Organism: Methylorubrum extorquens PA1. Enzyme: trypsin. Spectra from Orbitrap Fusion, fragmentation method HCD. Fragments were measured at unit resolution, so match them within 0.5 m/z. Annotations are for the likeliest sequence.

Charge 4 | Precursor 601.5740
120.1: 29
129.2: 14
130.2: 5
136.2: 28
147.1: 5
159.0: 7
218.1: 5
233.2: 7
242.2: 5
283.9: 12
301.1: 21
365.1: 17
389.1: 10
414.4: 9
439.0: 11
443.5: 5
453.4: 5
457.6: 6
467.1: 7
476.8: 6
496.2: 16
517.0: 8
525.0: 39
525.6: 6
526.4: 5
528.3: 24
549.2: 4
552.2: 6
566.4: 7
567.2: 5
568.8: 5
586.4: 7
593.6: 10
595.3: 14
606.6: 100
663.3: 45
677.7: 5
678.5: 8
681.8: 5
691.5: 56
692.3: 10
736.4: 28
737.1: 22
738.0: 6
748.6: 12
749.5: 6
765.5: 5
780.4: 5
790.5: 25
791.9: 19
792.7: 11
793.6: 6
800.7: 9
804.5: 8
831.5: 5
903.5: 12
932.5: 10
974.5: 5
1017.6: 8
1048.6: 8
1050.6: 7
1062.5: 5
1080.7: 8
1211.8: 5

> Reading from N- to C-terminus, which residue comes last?
Lysine (K).

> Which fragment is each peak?
147.1 (y1), 218.1 (y2), 365.1 (y3), 748.6 (y7), 439.0 (y8++), 496.2 (y9++), 1048.6 (y10), 525.0 (y10++), 1211.8 (y11), 606.6 (y11++), 663.3 (y12++), 736.4 (y13++), 800.7 (y14++), 528.3 (b5), 691.5 (b6), 804.5 (b7), 932.5 (b8), 678.5 (b11++), 1062.5 (b9-NH3), 129.2 (y1-H2O or b2++), 791.9 (y14-NH3++ or y14-H2O++), 120.1 (imm(F)), 136.2 (imm(Y)), 692.3 (b6 isotope), 749.5 (y7 isotope)

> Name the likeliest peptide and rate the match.
KQAEAYLQFLYGDKAQAIFAK - almost certain